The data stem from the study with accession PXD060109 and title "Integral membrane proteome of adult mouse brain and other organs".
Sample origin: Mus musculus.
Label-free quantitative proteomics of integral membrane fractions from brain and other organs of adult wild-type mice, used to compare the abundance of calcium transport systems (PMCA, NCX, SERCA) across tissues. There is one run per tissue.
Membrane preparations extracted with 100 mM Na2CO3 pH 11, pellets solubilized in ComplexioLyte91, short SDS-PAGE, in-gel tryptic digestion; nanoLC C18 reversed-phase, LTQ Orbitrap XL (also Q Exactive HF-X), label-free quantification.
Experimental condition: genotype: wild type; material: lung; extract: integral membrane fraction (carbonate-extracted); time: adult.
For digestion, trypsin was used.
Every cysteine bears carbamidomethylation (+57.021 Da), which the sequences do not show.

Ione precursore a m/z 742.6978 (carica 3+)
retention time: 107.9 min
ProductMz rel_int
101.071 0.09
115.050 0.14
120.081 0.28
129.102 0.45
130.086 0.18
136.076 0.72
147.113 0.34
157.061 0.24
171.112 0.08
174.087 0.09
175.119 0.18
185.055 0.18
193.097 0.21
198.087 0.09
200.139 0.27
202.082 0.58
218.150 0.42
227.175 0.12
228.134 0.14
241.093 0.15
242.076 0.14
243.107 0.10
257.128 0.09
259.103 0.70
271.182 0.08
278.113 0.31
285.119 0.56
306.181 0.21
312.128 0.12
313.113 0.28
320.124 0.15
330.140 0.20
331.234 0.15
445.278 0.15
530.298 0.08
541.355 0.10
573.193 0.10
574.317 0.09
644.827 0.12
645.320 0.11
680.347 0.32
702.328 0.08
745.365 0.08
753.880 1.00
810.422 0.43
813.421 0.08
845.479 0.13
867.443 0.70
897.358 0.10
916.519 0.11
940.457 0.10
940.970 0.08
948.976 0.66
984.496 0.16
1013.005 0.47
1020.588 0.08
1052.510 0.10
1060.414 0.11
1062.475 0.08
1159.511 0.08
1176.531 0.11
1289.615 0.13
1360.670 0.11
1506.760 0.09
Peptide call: SNGAYNIFANDRESIENLAK
Confidence: 99%
Other candidates: n/a
PTMs: none; Matched intensity: 72%; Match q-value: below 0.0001; Protein: Nidogen-1 (Nid1, P10493); Species: Mus musculus
Peaks accounted for: 147.113 y1; 218.150 y2; 331.234 y3; 445.278 y4; 574.317 y5; 530.298 y9++; 644.827 y11++; 680.347 y12++; 1506.760 y13; 753.880 y13++; 810.422 y14++; 867.443 y15++; 948.976 y16++; 984.496 y17++; 1013.005 y18++; 202.082 b2; 259.103 b3; 330.140 b4; 129.102 y1-H2O; 130.086 y1-NH3; 200.139 y2-H2O; 745.365 y13-NH3++; 940.457 y16-NH3++; 185.055 b2-NH3; 241.093 b3-H2O; 242.076 b3-NH3; 312.128 b4-H2O; 313.113 b4-NH3; 174.087 a2; 228.134 NI internal; 243.107 NGA internal; 278.113 YN internal; 120.081 imm(F); 136.076 imm(Y)